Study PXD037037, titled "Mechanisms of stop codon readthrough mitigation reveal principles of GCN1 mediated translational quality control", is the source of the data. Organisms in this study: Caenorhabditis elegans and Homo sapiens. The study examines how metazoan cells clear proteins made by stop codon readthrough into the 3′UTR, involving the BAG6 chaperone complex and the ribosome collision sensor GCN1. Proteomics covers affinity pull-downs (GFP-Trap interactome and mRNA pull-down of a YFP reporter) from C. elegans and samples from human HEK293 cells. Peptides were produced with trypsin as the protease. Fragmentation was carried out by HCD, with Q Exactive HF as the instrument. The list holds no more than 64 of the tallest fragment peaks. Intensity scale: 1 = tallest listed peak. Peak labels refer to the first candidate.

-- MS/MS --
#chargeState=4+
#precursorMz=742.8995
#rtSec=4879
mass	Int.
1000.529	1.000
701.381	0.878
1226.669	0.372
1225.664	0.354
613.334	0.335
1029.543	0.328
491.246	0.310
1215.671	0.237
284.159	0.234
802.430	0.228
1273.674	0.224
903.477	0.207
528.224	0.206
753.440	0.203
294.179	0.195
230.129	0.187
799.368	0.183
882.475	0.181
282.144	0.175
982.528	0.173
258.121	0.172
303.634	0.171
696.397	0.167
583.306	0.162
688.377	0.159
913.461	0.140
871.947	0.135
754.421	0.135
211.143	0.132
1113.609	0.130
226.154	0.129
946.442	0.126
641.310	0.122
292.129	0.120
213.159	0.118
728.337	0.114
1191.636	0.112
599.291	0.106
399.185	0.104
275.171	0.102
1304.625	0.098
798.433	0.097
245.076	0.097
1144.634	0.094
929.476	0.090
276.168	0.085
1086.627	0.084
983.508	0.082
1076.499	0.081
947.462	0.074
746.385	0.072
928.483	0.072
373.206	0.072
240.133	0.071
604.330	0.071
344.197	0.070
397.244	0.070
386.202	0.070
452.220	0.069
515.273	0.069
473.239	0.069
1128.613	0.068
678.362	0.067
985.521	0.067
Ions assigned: 275.171 y2 +QK | 491.246 y4 +SE | 604.330 y5 +I | 701.381 y6 +P | 802.430 y7 +T | 903.477 y8 +T | 1000.529 y9 +P | 1113.609 y10 +L | 284.159 b2 +K(cm)P | 397.244 b3 +L | 746.385 b6 +PDH | 1144.634 b10 | 1273.674 b11 +E | 871.947 b15 2+ | 928.483 b16 2+ +I | 386.202 y3-H2O | 473.239 y4-H2O | 982.528 y9-H2O | 983.508 y9-NH3 | 798.433 b14-H2O 2+ | 211.143 internal PL | 213.159 internal IV | 226.154 internal PK | 245.076 internal DE | 583.306 internal PKDEI
Proposed peptides: {"K(cm)PLPDHVSIVEPKDEILPTTPISEQK": "55%", "KPLPDHVSIVEPK(cm)DEILPTTPISEQK": "15%"}
The doubt is over which residue is modified.